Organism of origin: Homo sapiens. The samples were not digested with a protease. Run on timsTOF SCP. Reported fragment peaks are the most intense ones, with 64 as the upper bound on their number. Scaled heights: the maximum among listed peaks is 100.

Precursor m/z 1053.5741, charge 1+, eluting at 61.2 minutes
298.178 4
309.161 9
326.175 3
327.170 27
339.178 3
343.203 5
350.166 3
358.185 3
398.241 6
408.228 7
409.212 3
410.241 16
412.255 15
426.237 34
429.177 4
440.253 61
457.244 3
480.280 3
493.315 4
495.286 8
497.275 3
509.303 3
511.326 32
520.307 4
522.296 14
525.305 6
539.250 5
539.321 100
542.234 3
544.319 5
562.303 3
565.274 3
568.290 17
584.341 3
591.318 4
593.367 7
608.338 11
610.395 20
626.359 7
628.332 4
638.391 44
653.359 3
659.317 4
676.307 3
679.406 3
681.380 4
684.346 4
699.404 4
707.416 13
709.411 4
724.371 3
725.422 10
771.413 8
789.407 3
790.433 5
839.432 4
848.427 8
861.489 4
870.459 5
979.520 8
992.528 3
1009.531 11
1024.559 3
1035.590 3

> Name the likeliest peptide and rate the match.
VPTQLVSYF
Conf.: near certain, 99%

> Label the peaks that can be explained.
b3 (298.178); int PTQ-H2O (309.161); int PTQ (327.170); int TQL (343.203); a4 (398.241); b4-H2O (408.228); b4-NH3 (409.212); b4 (426.237); int PTQL (440.253); a5 (511.326); b5-NH3 (522.296); b5 (539.321); a6 (610.395); int PTQLVS (626.359); y5 (628.332); b6 (638.391); b7-H2O (707.416); b7 (725.422); y7-H2O (839.432)